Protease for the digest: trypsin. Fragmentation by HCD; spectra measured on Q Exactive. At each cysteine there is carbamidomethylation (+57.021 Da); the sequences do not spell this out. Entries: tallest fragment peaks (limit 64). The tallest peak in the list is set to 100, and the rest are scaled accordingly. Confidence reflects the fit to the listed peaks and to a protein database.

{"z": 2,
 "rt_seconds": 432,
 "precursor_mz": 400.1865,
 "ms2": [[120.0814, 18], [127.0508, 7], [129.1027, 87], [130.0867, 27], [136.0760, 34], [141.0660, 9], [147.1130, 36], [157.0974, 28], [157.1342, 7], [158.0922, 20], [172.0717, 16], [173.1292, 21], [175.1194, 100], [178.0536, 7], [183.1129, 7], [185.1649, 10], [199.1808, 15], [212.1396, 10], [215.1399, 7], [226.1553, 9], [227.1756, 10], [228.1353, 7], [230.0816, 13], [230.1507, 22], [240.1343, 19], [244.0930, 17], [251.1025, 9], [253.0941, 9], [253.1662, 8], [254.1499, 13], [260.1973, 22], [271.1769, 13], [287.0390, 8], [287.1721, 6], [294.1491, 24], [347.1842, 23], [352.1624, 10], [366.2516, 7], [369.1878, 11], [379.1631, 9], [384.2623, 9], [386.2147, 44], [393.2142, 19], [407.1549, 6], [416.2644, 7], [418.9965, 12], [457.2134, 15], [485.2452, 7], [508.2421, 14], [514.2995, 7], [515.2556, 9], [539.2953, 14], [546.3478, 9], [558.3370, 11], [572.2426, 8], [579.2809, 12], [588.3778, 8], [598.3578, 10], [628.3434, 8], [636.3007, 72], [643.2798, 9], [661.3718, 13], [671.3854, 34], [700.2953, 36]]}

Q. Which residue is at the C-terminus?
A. Lysine (K).

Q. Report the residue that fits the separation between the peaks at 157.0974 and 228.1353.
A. Delta = 71.0379; match: alanine (A) (residue mass 71.0371).

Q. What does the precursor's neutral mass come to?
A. Multiplying (m/z − 1.00728) by 2 gives a neutral mass of 798.358 Da.

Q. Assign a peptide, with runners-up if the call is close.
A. VGADYM(ox)K
Assignment confidence: 0.99
Next best: none

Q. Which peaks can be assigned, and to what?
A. 129.1027 [a_2]; 130.0867 [y_1-17]; 136.0760 [immonium Y]; 147.1130 [y_1]; 157.0974 [b_2]; 228.1353 [b_3]; 230.1507 [y_2-64]; 244.0930 [internal-GAD]; 294.1491 [y_2]; 393.2142 [y_3-64]; 407.1549 [internal-GADY]; 457.2134 [y_3]; 508.2421 [y_4-64]; 572.2426 [y_4]; 579.2809 [y_5-64]; 636.3007 [y_6-64]; 643.2798 [y_5]; 700.2953 [y_6]

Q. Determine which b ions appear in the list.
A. b2 and b3.

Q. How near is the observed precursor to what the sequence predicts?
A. That is an error of +0.3 ppm, since the calculated m/z is 400.1864.

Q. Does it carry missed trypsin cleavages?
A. Missed sites: 0.

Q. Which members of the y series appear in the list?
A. y1, y2, y3, y4, y5 and y6.